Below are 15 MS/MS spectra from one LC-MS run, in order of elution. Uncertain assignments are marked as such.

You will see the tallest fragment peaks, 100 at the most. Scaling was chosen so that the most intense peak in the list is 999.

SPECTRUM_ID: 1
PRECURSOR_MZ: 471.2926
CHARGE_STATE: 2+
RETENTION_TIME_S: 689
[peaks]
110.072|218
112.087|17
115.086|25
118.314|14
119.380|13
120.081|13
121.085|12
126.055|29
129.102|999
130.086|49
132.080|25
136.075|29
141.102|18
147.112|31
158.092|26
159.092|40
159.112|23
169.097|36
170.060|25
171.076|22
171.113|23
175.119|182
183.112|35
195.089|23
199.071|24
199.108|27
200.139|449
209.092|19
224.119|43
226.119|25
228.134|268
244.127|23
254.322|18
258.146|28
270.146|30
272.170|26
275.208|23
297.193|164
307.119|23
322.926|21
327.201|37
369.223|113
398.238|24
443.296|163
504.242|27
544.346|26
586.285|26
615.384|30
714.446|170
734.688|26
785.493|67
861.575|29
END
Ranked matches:
* [Carbamidomethyl]-VAVATPAKK, probability 85%
* anything else, probability 15%
Intensity explained: 68%; Stretches of unproven order: P6-A7
Peak assignments: a1 129.102, y1-NH3 130.086, internal-PA-CO 141.102, y1 147.112, internal-PA 169.097, internal-AV 171.113, internal-TP 199.108, a2 200.139, b2 228.134, internal-ATP 270.146, y2 275.208, internal-PAK 297.193, b3 327.201, b4 398.238, y4 443.296, y5 544.346, y6 615.384, y7 714.446, y8 785.493

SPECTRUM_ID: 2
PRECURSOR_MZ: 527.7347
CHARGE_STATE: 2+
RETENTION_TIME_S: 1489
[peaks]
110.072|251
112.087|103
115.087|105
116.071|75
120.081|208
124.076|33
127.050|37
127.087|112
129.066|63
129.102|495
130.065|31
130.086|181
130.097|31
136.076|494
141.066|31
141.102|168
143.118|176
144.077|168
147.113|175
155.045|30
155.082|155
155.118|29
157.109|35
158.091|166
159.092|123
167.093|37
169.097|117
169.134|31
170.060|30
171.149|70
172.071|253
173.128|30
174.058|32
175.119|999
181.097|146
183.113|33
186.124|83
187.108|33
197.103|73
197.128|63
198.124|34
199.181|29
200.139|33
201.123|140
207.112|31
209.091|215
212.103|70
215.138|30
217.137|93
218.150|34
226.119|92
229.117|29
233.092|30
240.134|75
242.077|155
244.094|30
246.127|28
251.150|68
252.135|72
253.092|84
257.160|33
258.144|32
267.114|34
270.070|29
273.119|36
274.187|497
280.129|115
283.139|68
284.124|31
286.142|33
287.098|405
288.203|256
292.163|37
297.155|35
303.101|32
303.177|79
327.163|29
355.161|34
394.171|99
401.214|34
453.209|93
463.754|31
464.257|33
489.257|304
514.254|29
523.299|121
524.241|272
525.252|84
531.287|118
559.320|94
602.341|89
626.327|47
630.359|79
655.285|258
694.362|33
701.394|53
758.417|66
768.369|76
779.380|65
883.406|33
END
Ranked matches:
* [Carbamidomethyl]-GGDLMAYDR, probability 70%
* anything else, probability 30%
Peak assignments: imm. R-NH3 112.087, imm. Y 136.076, a2 144.077, y1-H2O 157.109, y1-NH3 158.091, b2 172.071, y1 175.119, y2-NH3 273.119, b3 287.098, y3 453.209, y4 524.241, y5 655.285, y6 768.369

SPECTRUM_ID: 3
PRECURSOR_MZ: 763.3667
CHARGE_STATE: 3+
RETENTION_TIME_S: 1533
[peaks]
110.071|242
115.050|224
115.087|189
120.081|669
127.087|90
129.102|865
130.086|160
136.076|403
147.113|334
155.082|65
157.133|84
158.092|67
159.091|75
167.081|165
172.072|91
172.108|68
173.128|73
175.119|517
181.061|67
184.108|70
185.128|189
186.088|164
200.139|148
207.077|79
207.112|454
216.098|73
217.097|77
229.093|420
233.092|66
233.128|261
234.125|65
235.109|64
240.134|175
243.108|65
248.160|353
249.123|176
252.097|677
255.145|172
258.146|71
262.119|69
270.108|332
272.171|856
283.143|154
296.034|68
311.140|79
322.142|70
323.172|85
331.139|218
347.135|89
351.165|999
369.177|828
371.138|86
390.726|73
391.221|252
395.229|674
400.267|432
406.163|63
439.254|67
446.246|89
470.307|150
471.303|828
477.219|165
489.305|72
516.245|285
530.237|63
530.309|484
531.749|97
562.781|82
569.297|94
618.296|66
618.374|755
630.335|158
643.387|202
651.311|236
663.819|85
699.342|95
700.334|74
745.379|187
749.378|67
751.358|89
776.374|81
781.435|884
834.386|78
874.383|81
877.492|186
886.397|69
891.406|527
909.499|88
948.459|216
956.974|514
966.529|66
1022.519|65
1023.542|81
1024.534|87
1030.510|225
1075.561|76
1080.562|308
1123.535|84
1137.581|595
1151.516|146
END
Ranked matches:
* GGNFGGR[Methyl]SSGPYGGGGQYFAKPR, probability 85%
* anything else, probability 15%
Intensity explained: 46%; Stretches of unproven order: G5-S9, P11-Y12
Peak assignments: b2 115.050, imm. F 120.081, internal-GP-CO 127.087, imm. Y 136.076, internal-GP 155.082, y1-NH3 158.092, internal-GN 172.072, y1 175.119, internal-GQ 186.088, internal-AK 200.139, b3 229.093, internal-NF-CO 234.125, internal-GGQ 243.108, y2-NH3 255.145, internal-NF 262.119, y2 272.171, internal-YF-CO 283.143, internal-YF 311.140, y6^2 391.221, y3 400.267, y4 471.303, y11^2 569.297, y5 618.374, y6 781.435, b9 834.386, b10-NH3 874.383, b10 891.406, y7 909.499, y19-NH3^2 948.459, y19^2 956.974, y9 1023.542, y20^2 1030.510, y10 1080.562, a12 1123.535, y11 1137.581, b12 1151.516

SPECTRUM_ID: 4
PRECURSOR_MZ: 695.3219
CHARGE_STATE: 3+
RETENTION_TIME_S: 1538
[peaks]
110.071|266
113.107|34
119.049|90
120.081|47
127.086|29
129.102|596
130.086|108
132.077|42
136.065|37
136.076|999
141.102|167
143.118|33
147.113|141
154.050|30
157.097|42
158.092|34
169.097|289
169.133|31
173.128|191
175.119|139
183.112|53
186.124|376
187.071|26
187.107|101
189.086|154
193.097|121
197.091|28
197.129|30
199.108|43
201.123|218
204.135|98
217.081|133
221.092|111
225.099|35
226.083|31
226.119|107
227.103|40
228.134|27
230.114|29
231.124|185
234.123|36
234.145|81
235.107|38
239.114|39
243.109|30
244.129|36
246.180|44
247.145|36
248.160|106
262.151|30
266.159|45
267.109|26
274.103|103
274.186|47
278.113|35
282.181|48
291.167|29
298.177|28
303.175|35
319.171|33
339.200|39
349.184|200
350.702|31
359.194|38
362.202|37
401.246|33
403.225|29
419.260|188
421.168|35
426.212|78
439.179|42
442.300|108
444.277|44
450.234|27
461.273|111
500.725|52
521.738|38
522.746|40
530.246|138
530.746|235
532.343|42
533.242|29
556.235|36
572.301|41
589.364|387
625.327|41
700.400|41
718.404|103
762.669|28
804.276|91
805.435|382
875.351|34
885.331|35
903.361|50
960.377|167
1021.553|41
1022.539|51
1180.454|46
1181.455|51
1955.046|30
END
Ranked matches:
* DGSYHEDVGYGVSEGLK[Carbamidomethyl]SK, probability 70%
* anything else, probability 30%
Peak assignments: imm. H 110.071, y1-H2O 129.102, y1-NH3 130.086, imm. Y 136.076, y1 147.113, internal-GVS-H2O 226.119, y2 234.145, internal-GVS 244.129, internal-SEG 274.103, internal-GYG 278.113, y6-H2O^2 350.702, y3-H2O 401.246, y7^2 403.225, y3 419.260, y4 532.343, y5 589.364, y6-H2O 700.400, y6 718.404, b7 804.276, y7 805.435, b8-H2O 885.331, b9 960.377, b11 1180.454, b11+i 1181.455

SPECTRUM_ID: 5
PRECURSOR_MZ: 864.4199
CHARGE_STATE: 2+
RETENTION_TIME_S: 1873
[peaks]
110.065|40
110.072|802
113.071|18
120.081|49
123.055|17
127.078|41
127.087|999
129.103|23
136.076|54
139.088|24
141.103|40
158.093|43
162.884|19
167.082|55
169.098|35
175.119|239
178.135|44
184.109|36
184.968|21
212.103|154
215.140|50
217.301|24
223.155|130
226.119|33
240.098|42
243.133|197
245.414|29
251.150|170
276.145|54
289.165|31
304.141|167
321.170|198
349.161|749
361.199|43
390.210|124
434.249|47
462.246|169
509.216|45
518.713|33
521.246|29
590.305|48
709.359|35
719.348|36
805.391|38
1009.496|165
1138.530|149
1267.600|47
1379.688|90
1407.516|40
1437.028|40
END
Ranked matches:
* [Carbamidomethyl]-PGHLQEGFGC[Carbamidomethyl]VVTNR, probability 70%
* anything else, probability 30%
Peak assignments: imm. H 110.072, imm. F 120.081, a1 127.087, y1-NH3 158.093, y1 175.119, a2 184.109, b2 212.103, internal-HL-CO 223.155, internal-HL 251.150, y2 289.165, a3 321.170, b3 349.161, y3 390.210, a4 434.249, b4 462.246, b5 590.305, b6 719.348, y7 805.391, y9 1009.496, y10 1138.530, y12 1379.688

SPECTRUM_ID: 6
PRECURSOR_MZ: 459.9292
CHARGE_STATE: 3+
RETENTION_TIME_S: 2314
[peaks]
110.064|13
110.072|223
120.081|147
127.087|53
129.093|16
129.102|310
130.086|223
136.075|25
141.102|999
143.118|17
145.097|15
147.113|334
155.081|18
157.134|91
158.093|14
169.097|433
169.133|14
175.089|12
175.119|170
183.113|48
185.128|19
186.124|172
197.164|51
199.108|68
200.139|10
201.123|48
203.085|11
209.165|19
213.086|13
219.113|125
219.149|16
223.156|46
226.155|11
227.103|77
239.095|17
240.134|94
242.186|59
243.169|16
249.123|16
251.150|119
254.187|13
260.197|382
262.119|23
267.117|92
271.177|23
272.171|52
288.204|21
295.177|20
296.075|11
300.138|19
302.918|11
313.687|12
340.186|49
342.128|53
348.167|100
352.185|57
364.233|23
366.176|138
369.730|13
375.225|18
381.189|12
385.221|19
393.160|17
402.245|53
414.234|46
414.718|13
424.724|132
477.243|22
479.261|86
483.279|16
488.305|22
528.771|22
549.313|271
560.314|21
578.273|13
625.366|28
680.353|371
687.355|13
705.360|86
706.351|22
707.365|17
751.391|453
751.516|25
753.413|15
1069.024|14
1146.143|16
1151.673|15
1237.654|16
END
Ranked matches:
* [Carbamidomethyl]-KLDPELHLDIK, probability 45%
* K[Carbamidomethyl]LDPELHLDIK, probability 25%
* anything else, probability 30%
Peak assignments (first sequence): imm. H 110.072, y1-H2O 129.102, y1-NH3 130.086, b2-H2O^2 141.102, y1 147.113, b1 186.124, b3-NH3^2 199.108, y2-H2O 242.186, y2-NH3 243.169, y2 260.197, internal-PEL 340.186, internal-DPE 342.128, internal-LHL 364.233, internal-HLD 366.176, y6^2 369.730, y3 375.225, b3 414.234, internal-PELH 477.243, internal-LHLD 479.261, y4 488.305, y5 625.366, internal-PELHLD 705.360, b6 753.413

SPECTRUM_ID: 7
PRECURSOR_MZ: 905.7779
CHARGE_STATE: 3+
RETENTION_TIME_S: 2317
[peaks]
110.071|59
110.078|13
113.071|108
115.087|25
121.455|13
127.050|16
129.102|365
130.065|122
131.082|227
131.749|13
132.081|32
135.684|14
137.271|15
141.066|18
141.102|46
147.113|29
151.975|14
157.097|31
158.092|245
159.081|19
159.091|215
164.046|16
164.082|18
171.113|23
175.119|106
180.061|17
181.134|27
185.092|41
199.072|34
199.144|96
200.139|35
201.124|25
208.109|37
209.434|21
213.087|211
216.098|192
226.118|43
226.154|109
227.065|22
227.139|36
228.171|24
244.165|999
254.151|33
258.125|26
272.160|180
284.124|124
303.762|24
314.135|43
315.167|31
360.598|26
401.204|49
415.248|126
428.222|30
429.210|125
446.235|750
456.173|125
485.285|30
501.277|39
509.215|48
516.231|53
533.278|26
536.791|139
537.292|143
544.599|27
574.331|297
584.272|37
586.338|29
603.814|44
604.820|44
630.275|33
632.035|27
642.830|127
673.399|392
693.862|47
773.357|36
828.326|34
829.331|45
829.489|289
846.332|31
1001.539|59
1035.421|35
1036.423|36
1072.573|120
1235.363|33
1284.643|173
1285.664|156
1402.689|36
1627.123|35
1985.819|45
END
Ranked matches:
* [Carbamidomethyl]-TLEDNSEKWAVTPDAGDGVVKPSSR, probability 75%
* anything else, probability 25%
Peak assignments: internal-GV-CO 129.102, a1 131.082, internal-GV 157.097, y1-NH3 158.092, imm. W 159.091, internal-AV 171.113, y1 175.119, internal-PS 185.092, internal-VV 199.144, internal-VT 201.124, internal-PD 213.087, internal-KP 226.154, internal-VK 228.171, a2 244.165, b2-H2O 254.151, internal-WA 258.125, b2 272.160, internal-PDA 284.124, internal-TPD 314.135, b3 401.204, y8^2 415.248, y4-H2O 428.222, y4-NH3 429.210, y4 446.235, internal-PDAGD 456.173, internal-KWAV 485.285, y10^2 501.277, b4 516.231, y11^2 536.791, y11^2+i 537.292, y5 574.331, b5 630.275, y13^2 642.830, y6 673.399, y8 829.489, y10 1001.539, y11 1072.573, y13 1284.643

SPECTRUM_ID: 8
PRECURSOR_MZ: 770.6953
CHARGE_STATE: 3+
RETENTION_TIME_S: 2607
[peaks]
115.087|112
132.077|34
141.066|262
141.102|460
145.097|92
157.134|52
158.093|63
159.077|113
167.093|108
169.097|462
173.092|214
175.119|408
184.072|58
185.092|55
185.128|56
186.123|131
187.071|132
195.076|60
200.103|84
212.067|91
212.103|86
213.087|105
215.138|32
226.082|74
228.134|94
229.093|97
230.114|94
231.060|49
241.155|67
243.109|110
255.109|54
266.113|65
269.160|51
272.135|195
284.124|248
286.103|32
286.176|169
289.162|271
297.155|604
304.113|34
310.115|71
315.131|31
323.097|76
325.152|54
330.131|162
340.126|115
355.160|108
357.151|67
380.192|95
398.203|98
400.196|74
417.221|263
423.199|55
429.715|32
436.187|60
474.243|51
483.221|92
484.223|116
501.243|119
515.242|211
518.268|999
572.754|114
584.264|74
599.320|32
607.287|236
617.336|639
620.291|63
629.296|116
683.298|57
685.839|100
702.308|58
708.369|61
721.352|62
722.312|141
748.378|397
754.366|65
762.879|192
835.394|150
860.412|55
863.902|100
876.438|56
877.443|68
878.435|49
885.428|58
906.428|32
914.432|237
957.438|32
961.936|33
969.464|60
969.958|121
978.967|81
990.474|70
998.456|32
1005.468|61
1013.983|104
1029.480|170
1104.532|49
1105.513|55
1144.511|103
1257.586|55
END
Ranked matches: unassigned

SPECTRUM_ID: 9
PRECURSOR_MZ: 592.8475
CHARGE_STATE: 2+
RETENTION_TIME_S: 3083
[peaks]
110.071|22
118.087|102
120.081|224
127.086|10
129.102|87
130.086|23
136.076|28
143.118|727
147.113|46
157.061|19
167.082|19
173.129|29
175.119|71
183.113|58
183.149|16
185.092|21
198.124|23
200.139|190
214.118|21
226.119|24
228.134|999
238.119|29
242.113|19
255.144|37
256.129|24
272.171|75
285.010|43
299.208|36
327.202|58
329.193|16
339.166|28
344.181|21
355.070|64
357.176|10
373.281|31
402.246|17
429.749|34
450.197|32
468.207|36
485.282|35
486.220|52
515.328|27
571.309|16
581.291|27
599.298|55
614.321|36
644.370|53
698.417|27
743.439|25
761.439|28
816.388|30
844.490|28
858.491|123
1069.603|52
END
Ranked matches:
* [Carbamidomethyl]-IGVPSATEIIK, probability 65%
* anything else, probability 35%
Peak assignments: y1-H2O 129.102, y1-NH3 130.086, a1 143.118, y1 147.113, internal-PS-H2O 167.082, internal-PS 185.092, a2 200.139, b2 228.134, internal-PSA-H2O 238.119, internal-PSA 256.129, a3 299.208, b3 327.202, y6-NH3^2 329.193, internal-TEI 344.181, internal-PSAT 357.176, y3 373.281, y8^2 429.749, internal-PSATE 486.220, internal-PSATEI 599.298, y7 761.439, y8 858.491

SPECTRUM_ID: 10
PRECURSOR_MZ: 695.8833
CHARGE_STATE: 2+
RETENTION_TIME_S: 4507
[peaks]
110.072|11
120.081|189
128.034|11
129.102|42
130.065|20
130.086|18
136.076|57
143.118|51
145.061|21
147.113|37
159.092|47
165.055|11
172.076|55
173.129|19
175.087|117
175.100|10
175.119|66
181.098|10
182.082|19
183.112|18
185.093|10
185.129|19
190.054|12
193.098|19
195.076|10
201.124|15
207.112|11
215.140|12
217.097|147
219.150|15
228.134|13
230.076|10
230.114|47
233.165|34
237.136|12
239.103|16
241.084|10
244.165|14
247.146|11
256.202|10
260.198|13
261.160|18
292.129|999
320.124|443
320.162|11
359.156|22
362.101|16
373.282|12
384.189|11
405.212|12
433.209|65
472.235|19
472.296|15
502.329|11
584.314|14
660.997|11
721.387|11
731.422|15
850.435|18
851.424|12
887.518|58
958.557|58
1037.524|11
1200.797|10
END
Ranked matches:
* [Carbamidomethyl]-DFLAGVTQELIK, probability 70%
* anything else, probability 30%
Peak assignments: imm. F 120.081, y1-H2O 129.102, y1-NH3 130.086, a1 145.061, y1 147.113, internal-VT-CO 173.129, internal-VT-H2O 183.112, internal-LA 185.129, internal-VT 201.124, internal-AGV 228.134, internal-TQ 230.114, internal-FL-CO 233.165, y2 260.198, internal-FL 261.160, a2 292.129, b2 320.124, internal-TQE 359.156, y3 373.282, a3 405.212, b3 433.209, y4 502.329, y8 887.518, y9 958.557

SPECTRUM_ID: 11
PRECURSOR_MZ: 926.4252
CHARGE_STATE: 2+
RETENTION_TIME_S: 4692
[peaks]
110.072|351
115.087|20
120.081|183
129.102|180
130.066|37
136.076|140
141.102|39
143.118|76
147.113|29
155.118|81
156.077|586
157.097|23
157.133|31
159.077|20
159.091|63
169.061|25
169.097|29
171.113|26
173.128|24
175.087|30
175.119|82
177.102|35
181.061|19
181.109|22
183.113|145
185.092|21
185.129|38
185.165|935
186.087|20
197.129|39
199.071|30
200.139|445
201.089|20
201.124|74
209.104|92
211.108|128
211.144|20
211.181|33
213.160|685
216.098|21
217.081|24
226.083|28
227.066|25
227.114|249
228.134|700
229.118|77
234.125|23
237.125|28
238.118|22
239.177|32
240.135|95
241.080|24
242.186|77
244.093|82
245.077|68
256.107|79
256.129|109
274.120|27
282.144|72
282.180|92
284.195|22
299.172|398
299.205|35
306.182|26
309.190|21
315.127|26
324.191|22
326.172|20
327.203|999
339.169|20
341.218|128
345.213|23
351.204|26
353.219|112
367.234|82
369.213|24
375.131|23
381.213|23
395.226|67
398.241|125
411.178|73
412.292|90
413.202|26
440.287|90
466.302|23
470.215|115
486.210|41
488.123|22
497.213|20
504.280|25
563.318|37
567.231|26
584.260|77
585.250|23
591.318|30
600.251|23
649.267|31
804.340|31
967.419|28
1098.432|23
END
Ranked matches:
* VINLANEM[Oxidation]FGYNGWAH, probability 99%
Intensity explained: 67%; Stretches of unproven order: V1-I2, A5-F9, G10-Y11, G13-W14
Peak assignments: imm. H 110.072, imm. F 120.081, imm. Y 136.076, y1 156.077, internal-LA-CO 157.133, imm. W 159.091, internal-LA 185.129, a2 185.165, internal-AN 186.087, internal-IN-CO 200.139, y2-H2O 209.104, b2 213.160, internal-NE-CO 216.098, internal-NE-H2O 226.083, y2 227.114, internal-IN 228.134, internal-NE 244.093, internal-NLA 299.172, a3 299.205, b3-H2O 309.190, internal-ANE 315.127, b3 327.203, internal-INL 341.218, a4 412.292, b4 440.287, y4 470.215, y5-NH3 567.231, y5 584.260, y7 804.340

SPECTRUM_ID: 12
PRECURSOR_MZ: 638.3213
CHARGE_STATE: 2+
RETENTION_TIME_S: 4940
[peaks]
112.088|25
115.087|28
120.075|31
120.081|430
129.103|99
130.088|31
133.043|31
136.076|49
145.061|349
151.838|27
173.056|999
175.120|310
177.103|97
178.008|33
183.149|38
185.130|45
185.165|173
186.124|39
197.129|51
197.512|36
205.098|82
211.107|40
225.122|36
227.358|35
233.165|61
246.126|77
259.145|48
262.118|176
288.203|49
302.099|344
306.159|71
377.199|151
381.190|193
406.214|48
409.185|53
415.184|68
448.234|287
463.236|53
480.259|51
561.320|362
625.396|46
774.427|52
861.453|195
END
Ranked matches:
* [Carbamyl]-EELSNVLAAMR, probability 90%
Intensity explained: 59%; Stretches of unproven order: N5-V6
Peak assignments: imm. R-NH3 112.088, a1 145.061, b1 173.056, y1 175.120, internal-LA 185.130, b2 302.099, y2 306.159, y3 377.199, b3 415.184, y4 448.234, y5 561.320, y7 774.427, y8 861.453

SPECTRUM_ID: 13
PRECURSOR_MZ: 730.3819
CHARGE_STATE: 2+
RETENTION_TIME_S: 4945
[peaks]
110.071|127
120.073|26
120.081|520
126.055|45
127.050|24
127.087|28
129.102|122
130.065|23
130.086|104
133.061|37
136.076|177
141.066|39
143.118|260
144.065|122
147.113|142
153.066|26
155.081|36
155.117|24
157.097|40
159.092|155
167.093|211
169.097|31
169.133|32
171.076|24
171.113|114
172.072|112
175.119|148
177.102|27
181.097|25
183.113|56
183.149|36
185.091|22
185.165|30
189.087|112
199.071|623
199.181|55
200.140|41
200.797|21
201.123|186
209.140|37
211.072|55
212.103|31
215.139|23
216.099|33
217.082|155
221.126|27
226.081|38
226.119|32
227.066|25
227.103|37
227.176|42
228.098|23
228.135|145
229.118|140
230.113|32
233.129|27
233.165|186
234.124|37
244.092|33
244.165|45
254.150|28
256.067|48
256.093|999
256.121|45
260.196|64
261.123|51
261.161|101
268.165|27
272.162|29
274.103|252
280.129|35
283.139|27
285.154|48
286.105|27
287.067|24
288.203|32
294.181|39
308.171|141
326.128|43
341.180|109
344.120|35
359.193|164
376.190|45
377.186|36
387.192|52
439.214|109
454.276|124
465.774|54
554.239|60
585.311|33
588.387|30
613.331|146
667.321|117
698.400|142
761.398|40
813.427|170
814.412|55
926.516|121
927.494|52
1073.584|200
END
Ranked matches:
* DTGIFLDLMH[Carbamidomethyl]LK, probability 75%
* anything else, probability 25%
Peak assignments: imm. H 110.071, imm. F 120.081, y1-H2O 129.102, y1-NH3 130.086, internal-GI-CO 143.118, y1 147.113, internal-GI 171.113, a2 189.087, b2-H2O 199.071, internal-LD-CO 201.123, b2 217.082, internal-LD 229.118, internal-IF-CO 233.165, internal-TGI-H2O 254.150, b3-H2O 256.093, y2 260.196, internal-IF 261.161, internal-TGI 272.162, b3 274.103, internal-H[Carbamidomethyl]L 308.171, internal-MH[Carbamidomethyl] 326.128, internal-LMH[Carbamidomethyl] 439.214, y3 454.276, internal-DLMH[Carbamidomethyl] 554.239, y4 585.311, y5 698.400, y6 813.427, y7 926.516, y8 1073.584

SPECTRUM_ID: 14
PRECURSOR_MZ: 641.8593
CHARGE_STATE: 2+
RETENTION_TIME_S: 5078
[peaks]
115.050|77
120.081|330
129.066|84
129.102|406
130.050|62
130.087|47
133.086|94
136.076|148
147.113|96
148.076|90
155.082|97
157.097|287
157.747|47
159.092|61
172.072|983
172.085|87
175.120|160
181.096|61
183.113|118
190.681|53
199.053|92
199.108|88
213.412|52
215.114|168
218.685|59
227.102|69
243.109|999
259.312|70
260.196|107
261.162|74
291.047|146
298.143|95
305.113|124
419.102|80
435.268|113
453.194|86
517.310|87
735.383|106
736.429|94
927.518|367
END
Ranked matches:
* [Carbamyl]-AGALPEAIAALSR, probability 85%
* anything else, probability 15%
Intensity explained: 49%; Stretches of unproven order: P5-I8, A9-S12
Peak assignments: b1 115.050, internal-GA 129.066, b2 172.072, y1 175.120, internal-PE-CO 199.108, a3 215.114, internal-PE 227.102, b3 243.109, internal-PEA 298.143, y5 517.310, y9 927.518

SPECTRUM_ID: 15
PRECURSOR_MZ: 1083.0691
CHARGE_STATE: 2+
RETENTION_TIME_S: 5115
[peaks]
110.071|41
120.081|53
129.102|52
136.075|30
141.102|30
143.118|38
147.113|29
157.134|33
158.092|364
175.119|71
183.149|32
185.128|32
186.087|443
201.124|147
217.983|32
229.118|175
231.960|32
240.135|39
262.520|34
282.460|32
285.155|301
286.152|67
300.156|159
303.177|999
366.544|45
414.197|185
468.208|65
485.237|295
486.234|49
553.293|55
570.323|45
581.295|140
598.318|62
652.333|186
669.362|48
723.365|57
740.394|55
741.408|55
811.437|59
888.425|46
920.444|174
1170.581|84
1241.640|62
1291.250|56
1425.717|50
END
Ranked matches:
* [Carbamidomethyl]-GAVEALAAALAHISGATSVDQR, probability 70%
* anything else, probability 30%
Peak assignments: imm. H 110.071, internal-AL-CO 157.134, a2 158.092, y1 175.119, internal-AL 185.128, b2 186.087, internal-IS 201.124, internal-VE 229.118, b3 285.155, y2-NH3 286.152, internal-AVE 300.156, y2 303.177, b4 414.197, b5 485.237, a6 570.323, b6 598.318, b7 669.362, b8 740.394, b9 811.437, y9 920.444, y11 1170.581, y12 1241.640

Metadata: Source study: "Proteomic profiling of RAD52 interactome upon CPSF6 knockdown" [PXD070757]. Taxonomy: Homo sapiens. Cells lysed in HEPES/Triton buffer, anti-FLAG M2 agarose immunoprecipitation, SDS elution, short SDS-PAGE run, in-gel trypsin digestion, nanoLC-MS/MS on Q Exactive. Experimental condition: strain: HEK293T; material: cells; treatment: RAD52-FLAG bait; extract: anti-FLAG immunoprecipitation. Digestion enzyme: trypsin. Measured on Q Exactive (HCD).